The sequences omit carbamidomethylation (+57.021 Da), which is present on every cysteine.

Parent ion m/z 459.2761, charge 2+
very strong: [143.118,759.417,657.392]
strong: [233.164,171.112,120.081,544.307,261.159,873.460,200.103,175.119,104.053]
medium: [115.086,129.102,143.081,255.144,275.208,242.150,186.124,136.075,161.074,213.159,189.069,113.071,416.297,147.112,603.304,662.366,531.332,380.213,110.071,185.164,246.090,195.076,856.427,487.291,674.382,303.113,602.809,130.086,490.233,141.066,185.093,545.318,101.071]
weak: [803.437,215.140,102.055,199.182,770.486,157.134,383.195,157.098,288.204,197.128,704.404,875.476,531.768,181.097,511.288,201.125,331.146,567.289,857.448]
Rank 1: FIIGPDKK (99%)
Chemical formula: C44H72N10O11
Mass error: -0.6 ppm
Intensity explained: 30%
Backbone bonds with an ion: 6 of 7
Order not shown by the fragments: P5-D6
Explained peaks: 120.081 (F immonium) | 129.102 (y(1)-H2O) | 130.086 (y(1)-NH3) | 147.112 (y(1)) | 233.164 (a(2)) | 261.159 (b(2)) | 275.208 (y(2)) | 383.195 (int(IGPD)) | 487.291 (y(4)) | 544.307 (y(5)) | 657.392 (y(6)) | 770.486 (y(7))

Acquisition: Digestion was done with trypsin. Run on Orbitrap Exploris 480, fragmented with HCD.